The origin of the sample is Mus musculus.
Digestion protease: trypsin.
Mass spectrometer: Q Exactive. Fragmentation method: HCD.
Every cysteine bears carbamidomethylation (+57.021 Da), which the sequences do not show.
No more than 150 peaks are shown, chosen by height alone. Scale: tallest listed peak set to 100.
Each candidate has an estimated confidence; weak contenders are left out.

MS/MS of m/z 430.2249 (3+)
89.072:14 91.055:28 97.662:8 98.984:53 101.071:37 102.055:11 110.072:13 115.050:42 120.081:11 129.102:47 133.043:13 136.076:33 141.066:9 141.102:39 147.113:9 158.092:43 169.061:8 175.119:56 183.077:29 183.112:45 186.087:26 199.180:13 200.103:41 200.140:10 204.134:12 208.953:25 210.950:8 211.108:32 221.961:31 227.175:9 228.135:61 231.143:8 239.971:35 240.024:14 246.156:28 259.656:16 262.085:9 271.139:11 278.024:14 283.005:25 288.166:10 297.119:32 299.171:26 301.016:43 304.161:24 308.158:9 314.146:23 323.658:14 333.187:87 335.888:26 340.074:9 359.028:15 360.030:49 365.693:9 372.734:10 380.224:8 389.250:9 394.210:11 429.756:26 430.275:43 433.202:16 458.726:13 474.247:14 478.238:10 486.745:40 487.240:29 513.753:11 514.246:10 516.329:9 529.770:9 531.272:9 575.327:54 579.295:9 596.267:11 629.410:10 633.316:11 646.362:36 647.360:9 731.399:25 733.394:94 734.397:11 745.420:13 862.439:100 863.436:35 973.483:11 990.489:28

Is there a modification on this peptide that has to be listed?
Affirmative: a diglycine remnant of ubiquitin on K8.

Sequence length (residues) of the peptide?
11 residues.

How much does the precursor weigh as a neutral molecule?
1287.653 Da, i.e. (m/z − 1.00728) × 3.

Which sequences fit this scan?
{"LNAQESAK(gg)SAR": 0.99}

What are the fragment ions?
101.071,imm. Q
102.055,imm. E
158.092,y1-NH3
175.119,y1
200.140,a2
211.108,b2-NH3
228.135,b2
246.156,y2
288.166,y4^2
299.171,b3
314.146,int. NAQ
333.187,y3
486.745,y8-H2O^2
487.240,y8-NH3^2
531.272,y9^2
575.327,y4
646.362,y5
647.360,y5 iso1
733.394,y6
734.397,y6 iso1
862.439,y7
863.436,y7 iso1
990.489,y8